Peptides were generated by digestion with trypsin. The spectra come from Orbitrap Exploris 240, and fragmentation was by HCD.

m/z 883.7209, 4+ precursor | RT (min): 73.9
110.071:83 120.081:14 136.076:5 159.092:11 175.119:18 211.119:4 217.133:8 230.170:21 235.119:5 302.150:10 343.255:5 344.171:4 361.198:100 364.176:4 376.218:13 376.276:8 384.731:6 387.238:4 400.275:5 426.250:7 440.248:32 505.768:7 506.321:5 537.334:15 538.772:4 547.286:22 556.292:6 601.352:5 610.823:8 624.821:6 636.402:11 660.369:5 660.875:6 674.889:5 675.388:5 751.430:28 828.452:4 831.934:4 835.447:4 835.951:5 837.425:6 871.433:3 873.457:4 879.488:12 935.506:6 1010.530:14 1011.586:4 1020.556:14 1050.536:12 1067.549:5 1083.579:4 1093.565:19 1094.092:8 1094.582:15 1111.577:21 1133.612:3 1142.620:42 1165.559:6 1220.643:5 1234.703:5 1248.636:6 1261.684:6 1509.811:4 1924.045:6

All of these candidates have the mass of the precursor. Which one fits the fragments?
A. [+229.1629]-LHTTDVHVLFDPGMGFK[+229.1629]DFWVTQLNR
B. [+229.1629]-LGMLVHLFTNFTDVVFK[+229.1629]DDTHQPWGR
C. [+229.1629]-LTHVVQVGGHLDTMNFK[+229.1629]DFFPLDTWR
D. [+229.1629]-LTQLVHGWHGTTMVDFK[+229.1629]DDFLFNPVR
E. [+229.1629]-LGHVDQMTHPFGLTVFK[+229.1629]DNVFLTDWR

[+229.1629]-LGHVDQMTHPFGLTVFK[+229.1629]DNVFLTDWR, listed as E. Matched b and y ions: 2 for A, 3 for B, 3 for C, 2 for D and 26 for E.

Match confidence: 99%
Marked peaks: y(2) = 361.198, imm(H) = 110.071, y(17)++ = 1142.620, b(6)++ = 440.248, b(5) = 751.430, b(8)-H2O++ = 547.286, cleaved tag = 230.170, b(8) = 1111.577, b(8)-H2O = 1093.565, y(1) = 175.119, b(3) = 537.334, imm(F) = 120.081, y(15)++ = 1020.556, b(7) = 1010.530, b(5)++ = 376.218, b(6) = 879.488, y(8) = 1050.536, b(4) = 636.402, imm(W) = 159.092, int PFG = 302.150, y(16)++ = 1094.092, b(7)++ = 505.768, b(8)++ = 556.292, y(6) = 837.425, y(13)++ = 935.506, y(19)++ = 1261.684, b(9)++ = 624.821, b(9) = 1248.636, y(9) = 1165.559, int HP = 235.119, a(9) = 1220.643, y(11)++ iso1 = 835.951, b(2) = 400.275, b(1) = 343.255, a(8) = 1083.579, y(2)-NH3 = 344.171, y(11)++ = 835.447, b(14)-H2O++ = 873.457, b(13)++ = 831.934, y(17)-H2O++ = 1133.612